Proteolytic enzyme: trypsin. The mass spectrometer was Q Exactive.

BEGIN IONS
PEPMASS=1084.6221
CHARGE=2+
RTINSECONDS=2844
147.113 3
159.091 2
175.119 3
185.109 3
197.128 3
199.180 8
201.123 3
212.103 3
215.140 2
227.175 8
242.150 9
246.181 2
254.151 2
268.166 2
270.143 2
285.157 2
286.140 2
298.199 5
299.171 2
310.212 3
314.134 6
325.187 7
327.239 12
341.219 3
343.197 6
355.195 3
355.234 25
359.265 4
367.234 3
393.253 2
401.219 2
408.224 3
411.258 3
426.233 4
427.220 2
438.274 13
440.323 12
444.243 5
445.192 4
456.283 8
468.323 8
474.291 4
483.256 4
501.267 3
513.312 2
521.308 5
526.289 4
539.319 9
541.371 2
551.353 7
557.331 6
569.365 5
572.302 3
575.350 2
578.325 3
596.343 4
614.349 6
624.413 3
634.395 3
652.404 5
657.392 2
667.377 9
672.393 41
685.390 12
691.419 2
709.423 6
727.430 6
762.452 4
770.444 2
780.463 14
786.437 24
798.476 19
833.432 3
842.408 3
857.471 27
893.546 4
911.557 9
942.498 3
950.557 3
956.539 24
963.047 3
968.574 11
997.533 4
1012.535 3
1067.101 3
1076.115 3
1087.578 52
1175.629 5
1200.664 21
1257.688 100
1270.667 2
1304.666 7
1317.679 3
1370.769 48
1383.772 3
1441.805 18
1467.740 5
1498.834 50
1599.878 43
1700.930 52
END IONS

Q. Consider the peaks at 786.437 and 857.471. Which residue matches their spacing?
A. The distance between the peaks is 71.034, which fits the residue mass of alanine (A), 71.037.

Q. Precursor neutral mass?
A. Neutral mass = 2 × (m/z − 1.00728) = 2167.230 Da.

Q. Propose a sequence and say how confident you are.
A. ILAGLTTGALGIMVANPTDLVK, probability 0.99

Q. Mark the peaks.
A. 147.113 y(1), 246.181 y(2), 359.265 y(3), 474.291 y(4), 672.393 y(6), 786.437 y(7), 857.471 y(8), 956.539 y(9), 1087.578 y(10), 1200.664 y(11), 1257.688 y(12), 1370.769 y(13), 1441.805 y(14), 1498.834 y(15), 1599.878 y(16), 1700.930 y(17), 227.175 b(2), 355.234 b(4), 468.323 b(5), 569.365 b(6), 727.430 b(8), 798.476 b(9), 911.557 b(10), 968.574 b(11), 456.283 y(4)-H2O, 557.331 y(5)-H2O, 551.353 b(6)-H2O, 652.404 b(7)-H2O, 709.423 b(8)-H2O, 780.463 b(9)-H2O, 893.546 b(10)-H2O, 950.557 b(11)-H2O, 199.180 a(2), 327.239 a(4), 440.323 a(5), 541.371 a(6), 1076.115 precursor-NH3^2, 197.128 internal-LT-H2O, 212.103 internal-NP, 215.140 internal-LT, 242.150 internal-LAG, 285.157 internal-VAN, 299.171 internal-GALG, 314.134 internal-PTD, 343.197 internal-AGLT, 401.219 internal-GIMV, 427.220 internal-PTDL, 526.289 internal-PTDLV

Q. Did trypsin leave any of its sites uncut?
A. No, none.

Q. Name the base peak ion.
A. The m/z 1257.688 peak is y(12), meaning the last 12 residues (GIMVANPTDLVK), charge 1+.

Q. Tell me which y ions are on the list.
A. y1, y2, y3, y4, y6, y7, y8, y9, y10, y11, y12, y13, y14, y15, y16 and y17.

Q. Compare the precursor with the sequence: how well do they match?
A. The deviation from the calculated m/z of 1084.6216 is +0.5 ppm.